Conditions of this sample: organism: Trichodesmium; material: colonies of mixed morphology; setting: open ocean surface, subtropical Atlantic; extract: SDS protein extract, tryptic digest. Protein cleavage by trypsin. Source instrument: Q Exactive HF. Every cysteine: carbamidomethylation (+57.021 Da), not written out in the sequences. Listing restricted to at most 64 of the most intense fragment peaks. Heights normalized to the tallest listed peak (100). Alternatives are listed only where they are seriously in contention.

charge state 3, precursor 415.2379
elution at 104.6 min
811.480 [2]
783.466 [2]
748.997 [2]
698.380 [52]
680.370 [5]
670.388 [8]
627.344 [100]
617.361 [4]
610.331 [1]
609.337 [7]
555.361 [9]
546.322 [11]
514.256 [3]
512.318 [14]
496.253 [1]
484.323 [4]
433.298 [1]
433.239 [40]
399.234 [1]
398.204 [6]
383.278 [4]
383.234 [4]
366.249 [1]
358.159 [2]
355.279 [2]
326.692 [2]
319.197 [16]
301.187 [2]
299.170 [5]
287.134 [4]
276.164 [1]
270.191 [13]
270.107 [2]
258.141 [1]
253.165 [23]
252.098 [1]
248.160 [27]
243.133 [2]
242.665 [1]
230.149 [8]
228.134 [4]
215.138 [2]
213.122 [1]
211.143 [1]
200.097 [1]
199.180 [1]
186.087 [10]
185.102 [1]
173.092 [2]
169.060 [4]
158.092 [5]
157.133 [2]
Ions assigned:
158.092 → internal-NA-CO
173.092 → internal-AT
186.087 → internal-NA
215.138 → internal-LE-CO
228.134 → internal-IN
230.149 → y2-H2O
243.133 → internal-LE
248.160 → y2
253.165 → b2-NH3
270.191 → b2
287.134 → internal-NAT
299.170 → internal-AIN
301.187 → y3-H2O
319.197 → y3
355.279 → a3
358.159 → internal-LED
366.249 → b3-NH3
383.278 → b3
399.234 → internal-RLE
433.239 → y4
484.323 → a4
512.318 → b4
546.322 → y5
609.337 → b5-H2O
617.361 → y6
627.344 → b5
670.388 → a6
680.370 → b6-H2O
698.380 → b6
Peptide: LRLEDAINATK
Posterior probability: 35%
Alternative assignments: LRIEDALNATK (35%); LRLEDALNATK (25%)
Leucine and isoleucine cannot be told apart here.